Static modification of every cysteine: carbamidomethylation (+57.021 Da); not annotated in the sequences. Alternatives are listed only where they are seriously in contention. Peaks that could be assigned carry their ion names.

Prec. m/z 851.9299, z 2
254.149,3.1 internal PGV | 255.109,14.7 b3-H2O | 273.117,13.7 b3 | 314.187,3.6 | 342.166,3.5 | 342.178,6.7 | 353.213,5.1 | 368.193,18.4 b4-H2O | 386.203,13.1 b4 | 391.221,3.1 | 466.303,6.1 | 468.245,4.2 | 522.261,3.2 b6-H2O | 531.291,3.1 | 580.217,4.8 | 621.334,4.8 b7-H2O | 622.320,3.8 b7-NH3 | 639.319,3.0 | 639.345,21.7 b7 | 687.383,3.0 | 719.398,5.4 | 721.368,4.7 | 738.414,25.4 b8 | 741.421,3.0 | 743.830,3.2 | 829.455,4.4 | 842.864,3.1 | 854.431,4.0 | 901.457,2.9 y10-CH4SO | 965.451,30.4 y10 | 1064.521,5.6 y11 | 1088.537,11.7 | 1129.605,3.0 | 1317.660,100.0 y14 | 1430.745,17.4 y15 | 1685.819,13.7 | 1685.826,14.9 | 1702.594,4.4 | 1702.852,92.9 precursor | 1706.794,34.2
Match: NGTLPGVVPAM[+15.9949]NFGGGAK (tentative, 60%)
Measured neutral mass: 1701.845 Da

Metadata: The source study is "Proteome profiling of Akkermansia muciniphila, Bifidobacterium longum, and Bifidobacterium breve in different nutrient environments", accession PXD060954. Species sampled: Akkermansia muciniphila ATCC BAA-835. Sample details: strain: ATCC BAA-835; treatment: monoculture; medium: BHI base medium; material: cell pellet; time: 24 h. The peptides result from digestion with trypsin. The instrument used was timsTOF Pro.